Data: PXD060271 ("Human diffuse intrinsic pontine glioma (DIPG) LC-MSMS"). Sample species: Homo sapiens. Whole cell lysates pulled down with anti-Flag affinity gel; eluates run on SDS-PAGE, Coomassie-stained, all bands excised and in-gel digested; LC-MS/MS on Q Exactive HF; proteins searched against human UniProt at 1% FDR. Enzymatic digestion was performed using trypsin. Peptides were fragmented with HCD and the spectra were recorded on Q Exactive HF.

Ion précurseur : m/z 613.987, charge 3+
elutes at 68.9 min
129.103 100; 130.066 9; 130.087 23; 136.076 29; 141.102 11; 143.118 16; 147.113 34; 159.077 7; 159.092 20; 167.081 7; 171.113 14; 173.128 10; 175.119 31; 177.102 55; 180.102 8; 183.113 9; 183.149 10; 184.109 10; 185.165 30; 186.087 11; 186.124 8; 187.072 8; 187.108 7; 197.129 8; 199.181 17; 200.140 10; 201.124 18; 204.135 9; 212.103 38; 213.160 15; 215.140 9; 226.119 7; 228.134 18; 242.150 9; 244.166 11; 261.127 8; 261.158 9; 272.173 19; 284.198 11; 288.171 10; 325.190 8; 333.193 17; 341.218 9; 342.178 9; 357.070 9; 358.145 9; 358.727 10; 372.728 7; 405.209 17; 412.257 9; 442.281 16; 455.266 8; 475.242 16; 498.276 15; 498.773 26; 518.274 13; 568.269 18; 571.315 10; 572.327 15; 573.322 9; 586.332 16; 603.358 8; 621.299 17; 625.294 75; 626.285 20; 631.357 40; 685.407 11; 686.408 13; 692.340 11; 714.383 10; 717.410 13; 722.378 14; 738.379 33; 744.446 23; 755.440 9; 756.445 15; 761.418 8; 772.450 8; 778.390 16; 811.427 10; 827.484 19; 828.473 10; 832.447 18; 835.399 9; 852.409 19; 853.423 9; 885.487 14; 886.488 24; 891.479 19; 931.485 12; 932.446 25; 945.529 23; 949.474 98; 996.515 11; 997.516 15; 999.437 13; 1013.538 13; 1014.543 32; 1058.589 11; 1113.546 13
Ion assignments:
y1 +K 147.113
y2 +N 261.158
y4 +GS 405.209
y5 +Y 568.269
y6 +G 625.294
y7 +I 738.379
y8 +N 852.409
y9 +P 949.474
y9^2+ 475.242
b2 +[Carbamidomethyl]-FK 333.193
b4 +GQ 518.274
b5 +I 631.357
b6 +L 744.446
b6^2+ 372.728
b7 +M[Oxidation] 891.479
y1-H2O 129.103
y1-NH3 130.087
y8-NH3 835.399
y9-NH3 932.446
b7-CH4SO 827.484
a1 177.102
a5 603.358
internal-PNI 325.190
internal-GQIL 412.257
Imm-Y 136.076
Proposed sequence: [Carbamidomethyl]-FKGQILM[Oxidation]PNIGYGSNK
Match confidence: about even
Competing matches: FK[Carbamidomethyl]GQILM[Oxidation]PNIGYGSNK [less likely]
The doubt is over which residue is modified.
Neutral mass: 1838.939 Da